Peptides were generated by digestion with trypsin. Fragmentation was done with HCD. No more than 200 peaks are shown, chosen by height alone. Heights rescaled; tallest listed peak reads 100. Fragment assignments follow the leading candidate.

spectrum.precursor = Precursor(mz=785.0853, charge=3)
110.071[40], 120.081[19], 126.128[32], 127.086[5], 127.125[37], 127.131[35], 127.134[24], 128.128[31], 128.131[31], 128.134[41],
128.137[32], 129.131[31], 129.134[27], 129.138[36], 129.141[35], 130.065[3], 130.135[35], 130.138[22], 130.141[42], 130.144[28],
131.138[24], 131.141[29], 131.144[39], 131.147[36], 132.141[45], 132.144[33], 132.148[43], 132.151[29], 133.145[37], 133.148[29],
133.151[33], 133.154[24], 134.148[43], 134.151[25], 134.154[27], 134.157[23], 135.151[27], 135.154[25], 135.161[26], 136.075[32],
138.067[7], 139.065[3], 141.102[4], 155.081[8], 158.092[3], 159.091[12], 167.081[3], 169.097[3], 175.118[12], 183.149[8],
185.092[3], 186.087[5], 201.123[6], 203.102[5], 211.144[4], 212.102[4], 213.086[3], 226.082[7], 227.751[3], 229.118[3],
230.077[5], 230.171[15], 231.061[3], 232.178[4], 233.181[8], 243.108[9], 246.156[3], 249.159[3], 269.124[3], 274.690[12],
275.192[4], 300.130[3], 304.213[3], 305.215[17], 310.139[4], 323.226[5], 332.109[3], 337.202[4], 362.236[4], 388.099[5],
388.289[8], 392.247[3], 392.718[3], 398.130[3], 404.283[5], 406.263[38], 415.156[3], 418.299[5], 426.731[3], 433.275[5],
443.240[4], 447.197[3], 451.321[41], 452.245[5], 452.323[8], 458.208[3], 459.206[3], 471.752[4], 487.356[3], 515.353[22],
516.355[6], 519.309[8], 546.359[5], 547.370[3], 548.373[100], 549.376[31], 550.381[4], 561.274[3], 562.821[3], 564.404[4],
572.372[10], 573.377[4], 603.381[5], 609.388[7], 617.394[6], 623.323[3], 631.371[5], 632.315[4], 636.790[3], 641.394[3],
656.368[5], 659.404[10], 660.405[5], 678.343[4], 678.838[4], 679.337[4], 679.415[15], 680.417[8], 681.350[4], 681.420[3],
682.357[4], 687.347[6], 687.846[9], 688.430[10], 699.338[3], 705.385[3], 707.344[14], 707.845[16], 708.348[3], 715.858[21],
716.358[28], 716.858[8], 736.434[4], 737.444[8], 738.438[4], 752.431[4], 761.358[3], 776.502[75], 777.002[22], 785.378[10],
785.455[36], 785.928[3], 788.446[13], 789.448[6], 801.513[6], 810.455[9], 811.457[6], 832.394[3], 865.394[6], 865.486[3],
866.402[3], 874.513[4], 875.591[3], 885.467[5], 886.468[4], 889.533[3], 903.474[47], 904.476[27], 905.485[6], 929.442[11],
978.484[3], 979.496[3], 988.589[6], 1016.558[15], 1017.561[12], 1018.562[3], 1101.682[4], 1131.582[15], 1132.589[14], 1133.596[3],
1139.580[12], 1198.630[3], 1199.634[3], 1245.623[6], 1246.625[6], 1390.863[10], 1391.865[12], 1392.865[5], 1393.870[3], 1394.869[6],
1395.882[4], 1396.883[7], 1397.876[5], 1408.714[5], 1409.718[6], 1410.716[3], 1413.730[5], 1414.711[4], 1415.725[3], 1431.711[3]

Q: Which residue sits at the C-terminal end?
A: K = lysine.

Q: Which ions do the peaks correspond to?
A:
| m/z | ion |
|---|---|
| 126.128 | tag reporter |
| 127.125 | tag reporter |
| 127.131 | tag reporter |
| 127.134 | tag reporter |
| 128.128 | tag reporter |
| 128.131 | tag reporter |
| 128.134 | tag reporter |
| 128.137 | tag reporter |
| 129.131 | tag reporter |
| 129.134 | tag reporter |
| 129.138 | tag reporter |
| 129.141 | tag reporter |
| 130.135 | tag reporter |
| 130.138 | tag reporter |
| 130.141 | tag reporter |
| 130.144 | tag reporter |
| 131.138 | tag reporter |
| 131.141 | tag reporter |
| 131.144 | tag reporter |
| 131.147 | tag reporter |
| 132.141 | tag reporter |
| 132.144 | tag reporter |
| 132.148 | tag reporter |
| 132.151 | tag reporter |
| 133.145 | tag reporter |
| 133.148 | tag reporter |
| 133.151 | tag reporter |
| 133.154 | tag reporter |
| 134.148 | tag reporter |
| 134.151 | tag reporter |
| 134.154 | tag reporter |
| 134.157 | tag reporter |
| 135.151 | tag reporter |
| 135.154 | tag reporter |
| 135.161 | tag reporter |
| 274.690 | y2²⁺ |
| 275.192 | y2²⁺ isotope |
| 300.130 | int. NQG |
| 305.215 | cleaved tag |
| 332.109 | int. SED |
| 415.156 | int. DNQG |
| 451.321 | y1 |
| 452.323 | y1 isotope |
| 487.356 | a2 |
| 515.353 | b2 |
| 516.355 | b2 isotope |
| 548.373 | y2 |
| 549.376 | y2 isotope |
| 550.381 | y2 2nd isotope |
| 572.372 | b3 |
| 573.377 | b3 isotope |
| 641.394 | b4-H2O |
| 659.404 | b4 |
| 660.405 | b4 isotope |
| 679.415 | y3 |
| 680.417 | y3 isotope |
| 681.420 | y3 2nd isotope |
| 788.446 | b5 |
| 789.448 | b5 isotope |
| 810.455 | y4 |
| 811.457 | y4 isotope |
| 885.467 | b6-H2O |
| 886.468 | b6-H2O isotope |
| 903.474 | b6 |
| 904.476 | b6 isotope |
| 905.485 | b6 2nd isotope |
| 1016.558 | b7 |
| 1017.561 | b7 isotope |
| 1018.562 | b7 2nd isotope |
| 1131.582 | b8 |
| 1132.589 | b8 isotope |
| 1133.596 | b8 2nd isotope |
| 1245.623 | b9 |
| 1246.625 | b9 isotope |

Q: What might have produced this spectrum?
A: [TMTpro]-PLGSEDIDNQGLMMPK[TMTpro]
Estimated confidence: near certain
Other candidates: -